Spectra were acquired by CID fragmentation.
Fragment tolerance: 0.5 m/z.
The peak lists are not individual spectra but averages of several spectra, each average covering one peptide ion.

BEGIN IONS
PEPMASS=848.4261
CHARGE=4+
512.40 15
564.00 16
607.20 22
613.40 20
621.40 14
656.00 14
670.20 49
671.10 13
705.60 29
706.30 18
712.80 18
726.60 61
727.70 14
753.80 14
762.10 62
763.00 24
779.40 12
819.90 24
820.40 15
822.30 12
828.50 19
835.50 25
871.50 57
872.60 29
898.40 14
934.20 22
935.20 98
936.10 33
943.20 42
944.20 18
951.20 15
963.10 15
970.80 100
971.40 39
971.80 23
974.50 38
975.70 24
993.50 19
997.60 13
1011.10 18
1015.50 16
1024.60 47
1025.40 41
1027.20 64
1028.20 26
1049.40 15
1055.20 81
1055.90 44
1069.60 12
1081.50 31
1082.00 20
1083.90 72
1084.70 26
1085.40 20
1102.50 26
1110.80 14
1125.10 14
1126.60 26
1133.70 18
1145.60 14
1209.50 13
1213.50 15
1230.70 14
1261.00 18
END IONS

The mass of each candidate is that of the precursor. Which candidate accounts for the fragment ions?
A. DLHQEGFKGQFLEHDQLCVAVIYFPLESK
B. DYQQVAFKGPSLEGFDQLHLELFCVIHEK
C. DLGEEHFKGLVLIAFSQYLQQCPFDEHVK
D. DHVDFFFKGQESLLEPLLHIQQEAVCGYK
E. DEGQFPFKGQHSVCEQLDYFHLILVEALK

Answer: C

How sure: confident, 99%
Assignments: y(4) = 512.40, b(10)++ = 564.00, b(11)++ = 613.40, b(12)++ = 670.20, b(13)++ = 726.60, b(14)++ = 762.10, b(7) = 828.50, b(15)++ = 835.50, y(7) = 871.50, y(7) 13C = 872.60, y(15)++ = 935.20, b(17)++ = 943.20, y(16)++ = 970.80, y(8) = 974.50, b(18)++ = 1024.60, y(17)++ = 1027.20, y(27)+++ = 1055.20, b(19)++ = 1081.50, y(18)++ = 1083.90, y(9) = 1102.50, b(10) = 1126.60, b(21)++ or y(21)-H2O++ = 1209.50, y(10) = 1230.70, b(22)++ = 1261.00